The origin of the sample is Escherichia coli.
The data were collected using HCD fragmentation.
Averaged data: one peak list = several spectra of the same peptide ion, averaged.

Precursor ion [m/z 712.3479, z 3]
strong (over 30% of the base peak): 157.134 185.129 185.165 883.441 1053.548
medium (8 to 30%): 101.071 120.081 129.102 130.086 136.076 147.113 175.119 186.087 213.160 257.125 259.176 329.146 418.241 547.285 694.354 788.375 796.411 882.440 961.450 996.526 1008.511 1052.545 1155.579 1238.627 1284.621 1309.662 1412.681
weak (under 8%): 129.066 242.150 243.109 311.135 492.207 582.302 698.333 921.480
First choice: VIGSTTYQ(+0.98)EFSNIFEKDR
Estimated confidence: 99%
Other contenders: none
Modified residues: deamidation on Q8
Monoisotopic mass: 2134.0219 Da
Cleavages seen: 9 of 17
Order taken from the database: V1-I2, G3-Q8, N12-I13, K16-D17
Ion assignments: 120.081 = imm F, 136.076 = imm Y, 175.119 = y1, 185.165 = a2, 213.160 = b2, 418.241 = y3, 547.285 = y4, 694.354 = y5, 698.333 = y11-18(2+), 921.480 = y7, 1008.511 = y8, 1155.579 = y9, 1284.621 = y10